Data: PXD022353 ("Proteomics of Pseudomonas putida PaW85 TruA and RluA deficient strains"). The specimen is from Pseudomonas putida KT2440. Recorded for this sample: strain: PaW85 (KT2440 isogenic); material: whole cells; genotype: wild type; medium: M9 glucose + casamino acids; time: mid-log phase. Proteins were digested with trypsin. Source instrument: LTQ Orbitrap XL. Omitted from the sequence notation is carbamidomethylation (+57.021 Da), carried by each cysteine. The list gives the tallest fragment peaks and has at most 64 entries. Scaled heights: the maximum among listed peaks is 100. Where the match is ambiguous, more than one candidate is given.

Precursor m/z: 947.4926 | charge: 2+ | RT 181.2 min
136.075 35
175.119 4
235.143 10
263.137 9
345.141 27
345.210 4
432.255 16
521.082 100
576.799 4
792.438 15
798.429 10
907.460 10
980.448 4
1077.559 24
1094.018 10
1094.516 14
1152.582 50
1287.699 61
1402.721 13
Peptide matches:
#1 YVTQDPIGLDGGLNLYR: 0.90
Modified residues: none | Chemical formula: C85H132N22O27 | Calculated mass: 1892.9632 Da | Explained intensity: 49% | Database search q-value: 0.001 | Species: Pseudomonas putida | Neutral mass: 1892.971 Da
Matched peaks: 136.075 Imm-Y, 175.119 y1, 235.143 a2, 263.137 b2, 345.141 internal TQD, 792.438 y7, 907.460 y8, 1077.559 y10, 1287.699 y12, 1402.721 y13